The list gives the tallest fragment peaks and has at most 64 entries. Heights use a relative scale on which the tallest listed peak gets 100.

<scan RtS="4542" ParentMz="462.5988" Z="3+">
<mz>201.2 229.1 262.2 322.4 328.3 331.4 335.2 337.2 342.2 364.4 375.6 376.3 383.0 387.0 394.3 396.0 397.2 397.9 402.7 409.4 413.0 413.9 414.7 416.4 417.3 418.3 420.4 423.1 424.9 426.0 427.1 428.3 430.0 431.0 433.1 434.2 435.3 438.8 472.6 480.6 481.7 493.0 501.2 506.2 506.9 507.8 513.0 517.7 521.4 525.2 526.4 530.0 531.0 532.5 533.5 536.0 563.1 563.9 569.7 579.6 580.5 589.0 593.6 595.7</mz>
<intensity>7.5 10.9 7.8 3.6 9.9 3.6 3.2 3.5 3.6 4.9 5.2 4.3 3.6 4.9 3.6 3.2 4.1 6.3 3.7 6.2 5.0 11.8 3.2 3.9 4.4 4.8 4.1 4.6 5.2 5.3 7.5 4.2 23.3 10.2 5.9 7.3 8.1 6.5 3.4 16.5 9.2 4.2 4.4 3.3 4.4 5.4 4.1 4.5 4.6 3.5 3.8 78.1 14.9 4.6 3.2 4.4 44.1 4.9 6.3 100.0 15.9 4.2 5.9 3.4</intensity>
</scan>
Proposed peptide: DLVVVRPEMTVK
Est. probability: 80%
Not ruled out: none
Fragment annotation: b2+ (229.1), b3+ (328.3), y8++ (480.6), b5+ (526.4), y9++ (530.0), y10++ (579.6)

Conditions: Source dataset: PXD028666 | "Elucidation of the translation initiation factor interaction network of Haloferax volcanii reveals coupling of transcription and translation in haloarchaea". The sample was prepared from Haloferax volcanii. The study maps the protein-protein interaction network of archaeal translation initiation factors and RNA polymerase subunits in Haloferax volcanii. N-terminally His6-tagged baits were overproduced in deletion or wild-type strains, affinity isolated under high salt, and co-isolated proteins identified by LC-MS/MS, with DHFR-overproducing and empty-vector strains as negative controls, in three biological replicates. Conditions of this sample: material: cytoplasmic extract, nickel affinity eluate; extract: His6-tag co-affinity isolation, tryptic digest. Protease for the digest: trypsin. Setup: LTQ Orbitrap Velos, CID. The fragment scans are low resolution (about ±0.5 m/z).